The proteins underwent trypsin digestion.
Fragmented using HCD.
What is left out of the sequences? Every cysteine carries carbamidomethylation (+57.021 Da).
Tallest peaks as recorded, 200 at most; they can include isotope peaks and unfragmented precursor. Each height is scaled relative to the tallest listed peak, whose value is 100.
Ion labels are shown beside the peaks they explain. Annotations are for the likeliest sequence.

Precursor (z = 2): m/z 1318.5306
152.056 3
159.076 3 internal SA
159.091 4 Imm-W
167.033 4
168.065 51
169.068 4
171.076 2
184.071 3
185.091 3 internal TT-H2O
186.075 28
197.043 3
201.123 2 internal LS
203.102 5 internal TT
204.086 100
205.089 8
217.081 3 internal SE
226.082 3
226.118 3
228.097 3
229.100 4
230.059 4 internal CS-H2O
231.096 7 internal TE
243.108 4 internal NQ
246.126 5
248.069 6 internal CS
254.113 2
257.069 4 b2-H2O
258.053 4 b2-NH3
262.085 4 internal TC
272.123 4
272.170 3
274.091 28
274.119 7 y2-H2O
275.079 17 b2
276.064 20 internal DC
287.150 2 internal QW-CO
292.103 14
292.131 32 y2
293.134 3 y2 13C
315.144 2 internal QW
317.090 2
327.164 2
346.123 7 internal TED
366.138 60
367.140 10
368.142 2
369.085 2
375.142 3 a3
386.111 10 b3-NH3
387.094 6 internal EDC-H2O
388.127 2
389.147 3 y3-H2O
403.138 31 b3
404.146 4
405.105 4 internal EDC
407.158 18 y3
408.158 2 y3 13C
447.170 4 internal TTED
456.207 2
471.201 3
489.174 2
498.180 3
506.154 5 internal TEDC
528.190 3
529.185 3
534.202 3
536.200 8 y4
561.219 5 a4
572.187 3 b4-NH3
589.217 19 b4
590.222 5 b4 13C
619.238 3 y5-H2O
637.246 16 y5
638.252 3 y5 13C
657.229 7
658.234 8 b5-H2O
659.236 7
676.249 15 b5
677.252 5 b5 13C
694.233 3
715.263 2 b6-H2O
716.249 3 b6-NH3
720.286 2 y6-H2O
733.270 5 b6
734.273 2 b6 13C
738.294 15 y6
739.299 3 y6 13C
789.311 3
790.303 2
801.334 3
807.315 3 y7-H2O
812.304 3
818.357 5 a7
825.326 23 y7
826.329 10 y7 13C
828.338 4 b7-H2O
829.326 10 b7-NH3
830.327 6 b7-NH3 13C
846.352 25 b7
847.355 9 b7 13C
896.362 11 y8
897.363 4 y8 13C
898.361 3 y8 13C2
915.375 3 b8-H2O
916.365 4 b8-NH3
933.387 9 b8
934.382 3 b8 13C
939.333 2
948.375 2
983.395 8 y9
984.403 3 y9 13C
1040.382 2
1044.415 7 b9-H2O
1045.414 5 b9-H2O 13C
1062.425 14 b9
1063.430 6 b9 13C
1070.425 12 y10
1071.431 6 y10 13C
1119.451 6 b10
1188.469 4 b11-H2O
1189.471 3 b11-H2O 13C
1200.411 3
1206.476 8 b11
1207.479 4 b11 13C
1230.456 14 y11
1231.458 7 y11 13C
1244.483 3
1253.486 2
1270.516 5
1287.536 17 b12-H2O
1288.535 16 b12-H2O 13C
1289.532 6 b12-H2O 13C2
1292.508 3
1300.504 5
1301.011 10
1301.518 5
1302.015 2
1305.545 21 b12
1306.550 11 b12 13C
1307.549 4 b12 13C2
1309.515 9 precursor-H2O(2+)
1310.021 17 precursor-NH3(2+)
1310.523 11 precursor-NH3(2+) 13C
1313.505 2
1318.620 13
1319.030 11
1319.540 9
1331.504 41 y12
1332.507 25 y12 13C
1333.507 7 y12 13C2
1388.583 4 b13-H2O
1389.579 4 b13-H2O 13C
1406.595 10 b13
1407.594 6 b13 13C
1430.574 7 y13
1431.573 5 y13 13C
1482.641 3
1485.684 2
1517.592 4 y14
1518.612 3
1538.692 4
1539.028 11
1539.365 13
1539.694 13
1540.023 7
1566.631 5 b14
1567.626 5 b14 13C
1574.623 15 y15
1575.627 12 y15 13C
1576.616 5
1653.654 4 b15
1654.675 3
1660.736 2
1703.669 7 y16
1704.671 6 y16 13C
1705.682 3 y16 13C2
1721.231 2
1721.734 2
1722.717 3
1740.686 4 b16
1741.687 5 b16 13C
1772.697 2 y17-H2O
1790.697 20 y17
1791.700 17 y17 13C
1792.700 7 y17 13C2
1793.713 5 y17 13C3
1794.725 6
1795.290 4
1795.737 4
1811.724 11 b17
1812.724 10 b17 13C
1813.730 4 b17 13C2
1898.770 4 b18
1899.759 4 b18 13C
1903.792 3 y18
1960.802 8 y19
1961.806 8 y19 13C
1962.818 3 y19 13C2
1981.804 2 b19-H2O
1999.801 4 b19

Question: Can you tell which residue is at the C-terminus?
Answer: Leucine or isoleucine (L/I)

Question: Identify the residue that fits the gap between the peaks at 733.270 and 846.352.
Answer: Subtraction gives 113.082, which matches the residue mass of leucine or isoleucine (L/I) (113.084).

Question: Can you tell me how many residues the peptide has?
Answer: Number of residues: 24.

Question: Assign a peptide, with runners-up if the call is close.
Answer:
* CNQWSGLSEGSVTCSSASTTEDCI (0.99)

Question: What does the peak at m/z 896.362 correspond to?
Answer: The m/z 896.362 peak is y8, meaning the last 8 residues (ASTTEDCI), charge 1+.

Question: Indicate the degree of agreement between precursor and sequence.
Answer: The mass error is -0.2 ppm, as the calculated m/z is 1318.5309.